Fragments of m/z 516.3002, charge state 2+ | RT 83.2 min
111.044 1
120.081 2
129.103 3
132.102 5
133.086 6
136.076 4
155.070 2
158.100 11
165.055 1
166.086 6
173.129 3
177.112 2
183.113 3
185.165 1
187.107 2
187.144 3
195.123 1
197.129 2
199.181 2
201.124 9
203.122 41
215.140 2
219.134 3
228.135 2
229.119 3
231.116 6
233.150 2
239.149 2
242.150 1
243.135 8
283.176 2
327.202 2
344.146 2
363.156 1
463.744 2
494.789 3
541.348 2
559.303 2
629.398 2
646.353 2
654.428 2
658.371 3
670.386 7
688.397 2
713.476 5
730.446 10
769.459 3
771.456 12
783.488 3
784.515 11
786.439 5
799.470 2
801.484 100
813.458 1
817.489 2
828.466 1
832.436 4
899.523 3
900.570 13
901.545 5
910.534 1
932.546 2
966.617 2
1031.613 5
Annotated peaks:
801.484  y7
203.122  a2
771.456  b7
730.446  y6
243.135  y2-H2O
231.116  b2
132.102  y1
658.371  b6
559.303  b5
629.398  y5
Leading candidate: MVATRVLEL
Chance of being right: 99%
Error: +1.3 ppm; Intensity explained: 53%; Cleavages seen: 7 of 8; Source protein: Laminin subunit beta-2 (LAMB2, P55268); Protein positions: 1535-1543; Organism: Homo sapiens

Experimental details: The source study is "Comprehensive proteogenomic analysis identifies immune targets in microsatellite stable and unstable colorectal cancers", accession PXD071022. Sample: Homo sapiens. Protease digestion: not performed. The data come from Orbitrap Ascend.